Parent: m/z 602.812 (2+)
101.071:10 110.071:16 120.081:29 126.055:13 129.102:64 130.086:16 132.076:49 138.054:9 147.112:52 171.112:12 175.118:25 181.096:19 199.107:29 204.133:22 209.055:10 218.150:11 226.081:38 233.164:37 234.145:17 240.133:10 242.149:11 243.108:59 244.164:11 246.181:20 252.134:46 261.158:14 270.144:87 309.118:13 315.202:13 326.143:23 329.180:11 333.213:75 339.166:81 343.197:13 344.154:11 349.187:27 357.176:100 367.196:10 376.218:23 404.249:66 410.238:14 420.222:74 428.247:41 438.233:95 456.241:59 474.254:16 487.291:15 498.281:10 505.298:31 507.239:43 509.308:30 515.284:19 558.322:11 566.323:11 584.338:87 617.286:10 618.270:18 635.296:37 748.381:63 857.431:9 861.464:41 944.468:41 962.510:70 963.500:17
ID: NQTLLQSSEGK
Probability: 0.99
Formula: C49H85N15O20
Calculated mass: 1203.6095 Da
Matched intensity: 30%
Bond coverage: 7 of 10
Protein's organism: Mus musculus
Neutral mass: 1203.609 Da
Order not fixed by the main ion series: N1-Q2, S7-E9
Matched peaks:
101.07,immonium Q
129.10,y1-H2O
130.09,y1-NH3
147.11,y1
204.13,y2
226.08,b2-NH3
243.11,b2
326.14,b3-H2O
329.18,int(LQS)
343.20,int(QTL)
344.15,b3
507.24,y5
617.29,y6-H2O
618.27,y6-NH3
635.30,y6
748.38,y7
861.46,y8
962.51,y9
963.50,y9 iso1

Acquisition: Species in the dataset: Mus musculus and Rattus norvegicus. Sample conditions: material: brain membrane fraction; treatment: none (input membranes); method: Q Exactive HF-X, HCD top25. The proteins were cleaved with trypsin. Fragmentation | HCD.